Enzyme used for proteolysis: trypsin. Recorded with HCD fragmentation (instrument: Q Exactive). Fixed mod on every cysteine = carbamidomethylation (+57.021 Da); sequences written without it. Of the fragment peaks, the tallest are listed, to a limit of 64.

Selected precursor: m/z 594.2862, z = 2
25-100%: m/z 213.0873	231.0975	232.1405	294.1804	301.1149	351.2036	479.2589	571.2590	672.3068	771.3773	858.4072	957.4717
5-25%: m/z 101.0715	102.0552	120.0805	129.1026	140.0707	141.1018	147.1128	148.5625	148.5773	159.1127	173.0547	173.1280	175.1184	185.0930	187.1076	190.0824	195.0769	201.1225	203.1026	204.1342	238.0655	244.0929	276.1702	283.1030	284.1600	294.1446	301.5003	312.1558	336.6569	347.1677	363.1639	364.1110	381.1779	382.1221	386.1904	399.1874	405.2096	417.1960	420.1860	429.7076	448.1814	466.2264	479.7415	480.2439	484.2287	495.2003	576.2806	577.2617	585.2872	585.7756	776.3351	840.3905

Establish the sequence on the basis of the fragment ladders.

Precursor: m/z 594.2862; charge: 2+; neutral mass: 1186.558 Da.

y ions in order from the C-terminus, measured from water plus a proton (19.018):
y1 175.1184: +156.1006 = R
y2 232.1405: +57.0221 = G
y3 347.1677: +115.0272 = D
y4 484.2287: +137.0610 = H
y5 571.2590: +87.0303 = S
y6 672.3068: +101.0478 = T
y7 771.3773: +99.0705 = V
y8 858.4072: +87.0299 = S
y9 957.4717: +99.0645 = V
What remains between the final y ion and the whole peptide (MH+)? 230.09 = a gap that could be E + T, or M + V

The b series is read from the N-terminus and starts from a proton (1.007):
b2 231.0975: +230.0902 = a gap that could be E + T, or M + V
b ion 417.1960: +186.0985 = a gap that could be W, or S + V

These singly charged ions give only part of the sequence: [230.0902 Da]VSVTSHDGR.

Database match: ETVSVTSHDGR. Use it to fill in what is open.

Gap 230.0902 -> ET (230.090)
The whole peptide comes to 1186.558 Da, against 1186.558 measured.

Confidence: 0.99
Annotated peaks: {"y6": 672.31, "y8": 858.41, "b2-H2O": 213.09, "y2": 232.14, "y5": 571.26, "y7": 771.38, "y9": 957.47, "b2": 231.10, "b3-H2O": 312.16, "y8++": 429.71, "b4-H2O": 399.19, "precursor-H2O++": 585.29, "y4": 484.23, "a2": 203.10, "VS-CO internal": 159.11, "VS internal": 187.11, "y3": 347.17, "y6++": 336.66, "precursor-NH3++": 585.78, "y1": 175.12, "y8-H2O": 840.39, "y7++": 386.19, "b4": 417.20, "TV-CO internal": 173.13, "TV internal": 201.12, "DG internal": 173.05, "a1": 102.06}